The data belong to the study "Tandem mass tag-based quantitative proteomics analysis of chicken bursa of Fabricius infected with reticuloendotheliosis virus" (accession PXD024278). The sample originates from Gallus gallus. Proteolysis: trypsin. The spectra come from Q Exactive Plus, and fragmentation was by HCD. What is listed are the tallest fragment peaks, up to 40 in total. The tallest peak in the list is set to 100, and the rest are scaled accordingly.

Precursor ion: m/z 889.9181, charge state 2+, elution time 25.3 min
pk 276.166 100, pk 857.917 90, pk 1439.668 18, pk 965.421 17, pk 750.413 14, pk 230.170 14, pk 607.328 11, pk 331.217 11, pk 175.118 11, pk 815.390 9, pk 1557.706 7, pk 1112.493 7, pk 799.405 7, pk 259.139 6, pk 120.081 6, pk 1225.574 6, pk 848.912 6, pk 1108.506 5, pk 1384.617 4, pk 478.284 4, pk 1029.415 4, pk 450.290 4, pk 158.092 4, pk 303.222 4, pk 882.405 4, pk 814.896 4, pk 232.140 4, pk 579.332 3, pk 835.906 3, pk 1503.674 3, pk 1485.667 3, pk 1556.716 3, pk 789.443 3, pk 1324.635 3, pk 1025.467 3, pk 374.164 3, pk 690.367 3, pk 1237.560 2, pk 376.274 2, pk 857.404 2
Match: (+229.16)-TFEM(+15.99)C(+57.02)DFIVDTR - very strong
Modifications: a TMT 6/10/11-plex tag on the N-terminus, oxidation on M4 and carbamidomethylation on C5 | Elemental formula: C74[13C]4H120N17[15N]O25S2 | Matched intensity: 87% | Bond coverage: 7 of 11 | Order not fixed by the main ion series: C5-D6, F7-D10
Explained peaks:
120.081 Imm-F
158.092 y1-NH3
175.118 y1
230.170 whole tag
259.139 y2-NH3
276.166 y2
303.222 a1
331.217 b1
374.164 y3-NH3
450.290 a2
478.284 b2
579.332 a3
607.328 b3
690.367 b4-CH4SO
750.413 y6
857.917 parent-CH4SO^2
965.421 b6-CH4SO
1025.467 y8
1029.415 b6
1108.506 y9-CH4SO
1112.493 b7-CH4SO
1225.574 b8-CH4SO
1324.635 b9-CH4SO
1384.617 y11-CH4SO
1439.668 b10-CH4SO
1485.667 b10-H2O
1503.674 b10